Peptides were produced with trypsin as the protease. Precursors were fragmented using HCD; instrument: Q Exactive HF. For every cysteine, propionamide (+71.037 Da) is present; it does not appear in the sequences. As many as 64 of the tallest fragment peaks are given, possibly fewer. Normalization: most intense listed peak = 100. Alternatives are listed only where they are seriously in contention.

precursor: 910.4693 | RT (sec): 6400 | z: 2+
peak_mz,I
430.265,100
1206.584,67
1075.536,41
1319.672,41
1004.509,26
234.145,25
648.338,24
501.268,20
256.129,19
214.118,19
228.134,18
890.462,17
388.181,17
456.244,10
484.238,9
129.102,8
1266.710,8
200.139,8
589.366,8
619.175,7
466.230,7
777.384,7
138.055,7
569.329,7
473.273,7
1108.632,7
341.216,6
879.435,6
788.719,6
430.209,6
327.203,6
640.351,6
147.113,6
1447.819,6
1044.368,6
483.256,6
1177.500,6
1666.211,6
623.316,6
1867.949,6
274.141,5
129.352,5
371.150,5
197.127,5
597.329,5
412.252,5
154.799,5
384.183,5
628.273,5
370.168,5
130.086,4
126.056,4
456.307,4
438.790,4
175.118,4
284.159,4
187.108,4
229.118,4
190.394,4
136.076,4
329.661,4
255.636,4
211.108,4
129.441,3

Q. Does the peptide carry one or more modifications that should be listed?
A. Modifications to report: none.

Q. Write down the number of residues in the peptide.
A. 17 amino acid residues.

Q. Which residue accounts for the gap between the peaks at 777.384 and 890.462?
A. The gap comes to 113.078. The residue that fits is leucine or isoleucine (L/I), residue mass 113.084.

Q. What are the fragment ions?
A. {"147.113": "y1", "234.145": "y2", "430.265": "y4", "648.338": "y6", "777.384": "y7", "890.462": "y8", "1004.509": "y9", "1075.536": "y10", "1206.584": "y11", "1319.672": "y12", "274.141": "b3", "388.181": "b4", "501.268": "b5", "129.102": "y1-H2O", "130.086": "y1-NH3", "412.252": "y4-H2O", "256.129": "b3-H2O", "370.168": "b4-H2O", "483.256": "b5-H2O", "484.238": "b5-NH3", "597.329": "b6-NH3", "473.273": "a5", "187.108": "internal SV", "197.127": "internal PV", "200.139": "internal NL-CO", "214.118": "internal VN", "228.134": "internal NL", "284.159": "internal PVS", "327.203": "internal VNL", "341.216": "internal NLL", "430.209": "internal LMAN"}

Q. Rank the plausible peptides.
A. SSVNLLMANLESMPVSK
Assignment confidence: near certain
Could also be: none in contention

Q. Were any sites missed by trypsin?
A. Count: 0.

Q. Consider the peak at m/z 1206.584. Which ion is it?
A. The ion observed at m/z 1206.584 is y11. It represents the last 11 residues (MANLESMPVSK), charge 1+.

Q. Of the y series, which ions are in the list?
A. y1, y2, y4, y6, y7, y8, y9, y10, y11 and y12.

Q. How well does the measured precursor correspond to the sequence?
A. theoretical_mz=910.4683; error=+1.1 ppm.